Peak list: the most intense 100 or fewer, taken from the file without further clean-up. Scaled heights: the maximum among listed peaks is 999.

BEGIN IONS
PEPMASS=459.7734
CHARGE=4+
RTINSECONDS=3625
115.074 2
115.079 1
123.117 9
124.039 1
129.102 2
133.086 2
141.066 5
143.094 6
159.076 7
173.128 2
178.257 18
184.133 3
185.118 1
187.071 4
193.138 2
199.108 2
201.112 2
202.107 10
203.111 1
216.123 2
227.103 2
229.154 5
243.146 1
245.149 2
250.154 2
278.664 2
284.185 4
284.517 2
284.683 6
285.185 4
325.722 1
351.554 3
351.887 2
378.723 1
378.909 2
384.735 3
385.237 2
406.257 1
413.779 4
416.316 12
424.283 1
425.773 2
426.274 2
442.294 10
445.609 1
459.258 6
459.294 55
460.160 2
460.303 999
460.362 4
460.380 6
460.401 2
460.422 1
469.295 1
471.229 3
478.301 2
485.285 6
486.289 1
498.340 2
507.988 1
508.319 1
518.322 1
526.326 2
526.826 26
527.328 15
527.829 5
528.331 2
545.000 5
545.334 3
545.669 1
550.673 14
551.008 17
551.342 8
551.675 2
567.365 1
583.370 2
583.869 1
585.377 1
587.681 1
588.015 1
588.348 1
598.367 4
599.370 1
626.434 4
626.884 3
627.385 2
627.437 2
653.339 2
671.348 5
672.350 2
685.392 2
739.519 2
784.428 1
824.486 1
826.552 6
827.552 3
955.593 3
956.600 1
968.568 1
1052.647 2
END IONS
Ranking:
  GEQRISLPESLKRIPI, 99%
Monoisotopic mass: 1835.0629 Da; Precursor error: +0.9 ppm; Cleavages seen: 12 of 15; Protein: Complement C3 (C3, P01024); Measured neutral mass: 1835.064 Da
What each peak is:
526.826,y9++
551.008,y14+++ 13C
527.328,y9++ 13C
550.673,y14+++
551.342,y14+++ 13C2
159.076,a2
826.552,y7
485.285,int QRIS
229.154,y2
527.829,y9++ 13C2
671.348,b6
626.434,y5
187.071,b2
413.779,y7++
351.554,y9+++
471.229,b4
827.552,y7 13C
955.593,y8
626.884,y11++
528.331,y9++ 13C3
653.339,b6-H2O
551.675,y14+++ 13C3
627.385,y11++ 13C
1052.647,y9
672.350,b6 13C
351.887,y9+++ 13C
498.340,y4
478.301,y8++
583.370,y10++
739.519,y6
627.437,y5 13C
486.289,int QRIS 13C
583.869,y10++ 13C
507.988,y13+++
508.319,y13+++ 13C
956.600,y8 13C
784.428,b7
469.295,y8-H2O++

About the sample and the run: Sample origin: Homo sapiens. Recorded for this sample: material: brain tumor tissue; clinical group: medulloblastoma; extract: HLA class II immunoprecipitation (Tü39 and L243). Data were acquired on peptides that had not been treated with a protease. MS instrument: Orbitrap Fusion Lumos | fragmentation: HCD.